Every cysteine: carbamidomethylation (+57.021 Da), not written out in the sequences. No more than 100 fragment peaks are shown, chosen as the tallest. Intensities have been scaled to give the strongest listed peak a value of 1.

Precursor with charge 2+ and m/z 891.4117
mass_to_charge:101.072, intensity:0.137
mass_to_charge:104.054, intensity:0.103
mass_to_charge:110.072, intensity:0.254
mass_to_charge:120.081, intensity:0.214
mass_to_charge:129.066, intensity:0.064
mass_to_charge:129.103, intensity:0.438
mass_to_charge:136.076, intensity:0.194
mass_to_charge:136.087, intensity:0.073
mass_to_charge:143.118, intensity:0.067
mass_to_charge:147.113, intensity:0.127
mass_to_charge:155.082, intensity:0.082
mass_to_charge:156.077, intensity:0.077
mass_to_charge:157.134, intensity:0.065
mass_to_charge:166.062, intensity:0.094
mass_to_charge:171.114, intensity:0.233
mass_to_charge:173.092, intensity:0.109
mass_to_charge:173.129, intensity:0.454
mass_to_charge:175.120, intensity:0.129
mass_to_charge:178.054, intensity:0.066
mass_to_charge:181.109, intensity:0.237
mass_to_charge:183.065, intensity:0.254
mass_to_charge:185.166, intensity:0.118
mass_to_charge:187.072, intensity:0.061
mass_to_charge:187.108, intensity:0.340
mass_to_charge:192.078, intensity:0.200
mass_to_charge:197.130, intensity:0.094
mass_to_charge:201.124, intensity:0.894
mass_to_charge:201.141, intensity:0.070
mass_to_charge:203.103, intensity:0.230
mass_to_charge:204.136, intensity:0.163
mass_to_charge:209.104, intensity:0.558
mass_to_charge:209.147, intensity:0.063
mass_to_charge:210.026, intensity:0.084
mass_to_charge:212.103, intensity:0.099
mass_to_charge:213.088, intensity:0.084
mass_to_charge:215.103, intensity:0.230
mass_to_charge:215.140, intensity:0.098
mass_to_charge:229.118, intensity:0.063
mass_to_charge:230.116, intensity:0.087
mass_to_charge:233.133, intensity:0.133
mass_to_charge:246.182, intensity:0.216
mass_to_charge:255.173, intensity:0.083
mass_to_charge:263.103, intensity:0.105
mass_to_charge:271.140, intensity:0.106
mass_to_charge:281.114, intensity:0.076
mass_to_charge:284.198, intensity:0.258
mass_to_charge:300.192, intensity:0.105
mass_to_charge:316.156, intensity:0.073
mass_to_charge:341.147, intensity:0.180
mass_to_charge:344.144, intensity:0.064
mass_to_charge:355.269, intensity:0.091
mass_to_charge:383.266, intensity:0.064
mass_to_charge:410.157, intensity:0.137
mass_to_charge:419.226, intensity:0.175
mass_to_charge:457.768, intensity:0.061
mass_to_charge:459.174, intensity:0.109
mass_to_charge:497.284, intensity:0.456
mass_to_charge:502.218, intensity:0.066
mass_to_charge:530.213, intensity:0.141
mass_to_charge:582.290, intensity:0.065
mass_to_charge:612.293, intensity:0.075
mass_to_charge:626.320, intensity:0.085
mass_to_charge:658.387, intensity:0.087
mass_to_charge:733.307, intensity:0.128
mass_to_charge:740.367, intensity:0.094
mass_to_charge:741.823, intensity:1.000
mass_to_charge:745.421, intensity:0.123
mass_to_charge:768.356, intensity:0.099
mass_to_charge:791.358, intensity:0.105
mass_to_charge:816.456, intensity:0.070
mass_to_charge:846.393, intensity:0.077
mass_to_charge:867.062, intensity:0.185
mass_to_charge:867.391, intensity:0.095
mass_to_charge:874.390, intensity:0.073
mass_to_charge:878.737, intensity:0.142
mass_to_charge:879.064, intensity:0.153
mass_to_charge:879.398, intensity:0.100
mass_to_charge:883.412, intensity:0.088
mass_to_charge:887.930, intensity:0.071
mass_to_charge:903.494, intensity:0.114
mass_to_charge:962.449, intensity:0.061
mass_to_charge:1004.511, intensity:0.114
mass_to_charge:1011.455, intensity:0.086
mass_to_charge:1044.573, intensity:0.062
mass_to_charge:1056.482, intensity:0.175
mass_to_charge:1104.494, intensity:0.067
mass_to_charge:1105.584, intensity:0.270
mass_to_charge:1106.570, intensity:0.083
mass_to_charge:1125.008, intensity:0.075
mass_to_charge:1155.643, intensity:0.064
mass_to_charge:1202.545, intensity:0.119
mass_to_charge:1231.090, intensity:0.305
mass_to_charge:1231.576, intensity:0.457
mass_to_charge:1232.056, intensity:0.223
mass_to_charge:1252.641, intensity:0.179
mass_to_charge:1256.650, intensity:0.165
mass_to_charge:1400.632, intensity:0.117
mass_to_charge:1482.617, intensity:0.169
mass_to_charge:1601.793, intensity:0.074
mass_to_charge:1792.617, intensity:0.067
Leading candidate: SIVPGGEMQDWYSQGK (secure, 99%)
Modifications: none; Formula: C78H116N20O26S; Calculated monoisotopic mass: 1780.8090 Da; Error: -0.1 ppm; Matched intensity: 31%; Bond coverage: 7 of 15; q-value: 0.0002
Assignments:
imm(Q)	101.07
imm(M)	104.05
y1-18	129.10
imm(Y)	136.08
y1	147.11
a2	173.13
y2-17	187.11
b2	201.12
y2	204.14
int(PGG)	212.10
b3	300.19
int(PGGE)	341.15
y4	419.23
y5	582.29
y13-17^2	733.31
y13^2	741.82
y14^2	791.36
y8	1011.46

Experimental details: Sample organism: Marchantia polymorpha. Digestion of the proteins employed trypsin. Measured on Q Exactive (HCD).